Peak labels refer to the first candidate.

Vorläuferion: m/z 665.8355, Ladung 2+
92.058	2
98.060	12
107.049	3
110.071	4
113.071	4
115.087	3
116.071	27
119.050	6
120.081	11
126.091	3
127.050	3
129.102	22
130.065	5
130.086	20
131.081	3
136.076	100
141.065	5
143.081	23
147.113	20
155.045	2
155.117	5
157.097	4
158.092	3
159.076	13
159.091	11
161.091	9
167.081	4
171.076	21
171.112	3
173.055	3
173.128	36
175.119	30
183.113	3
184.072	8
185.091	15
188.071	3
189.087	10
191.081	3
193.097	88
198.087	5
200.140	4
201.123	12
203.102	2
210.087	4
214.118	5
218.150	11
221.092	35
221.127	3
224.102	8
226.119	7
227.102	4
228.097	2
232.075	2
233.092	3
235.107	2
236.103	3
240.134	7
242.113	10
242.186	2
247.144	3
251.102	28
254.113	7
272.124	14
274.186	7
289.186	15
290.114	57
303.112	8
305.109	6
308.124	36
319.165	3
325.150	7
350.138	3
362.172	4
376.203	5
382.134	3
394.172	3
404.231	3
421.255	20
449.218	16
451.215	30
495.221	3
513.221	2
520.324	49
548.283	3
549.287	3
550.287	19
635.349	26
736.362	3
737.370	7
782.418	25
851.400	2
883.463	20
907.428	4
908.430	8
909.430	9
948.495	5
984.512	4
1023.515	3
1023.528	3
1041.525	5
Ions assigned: y1+ at 175.119 | y2+ at 274.186 | y3+ at 421.255 | y4+ at 520.324 | y5+ at 635.349 | y6+ at 782.418 | y7+ at 883.463 | y8+ at 984.512 | y9+ at 1041.525 | b2+ at 189.087 | y1-NH3+ at 158.092 | y3-NH3+ at 404.231 | y9-H2O+ at 1023.528 | b2-H2O+ at 171.076 | b3-H2O+ at 272.124 | a2+ at 161.091 | internal-FDV at 362.172 | imm. F at 120.081
Putative IDs:
  STTGTTFDVFVR 0.99
Mods: none; Theoretical neutral mass: 1329.6565 Da; Matched intensity: 23%; Cleavages seen: 10 of 11; Protein: UDP-N-acetylmuramate--L-alanine ligase (murC, A0A0B6AM56)

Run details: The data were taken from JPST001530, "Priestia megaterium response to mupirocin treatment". Organism of origin: Priestia megaterium NBRC 15308 = ATCC 14581. Sample details: strain: NBRC 15308 (ATCC 14581). enzyme=trypsin. These spectra were measured on Q Exactive.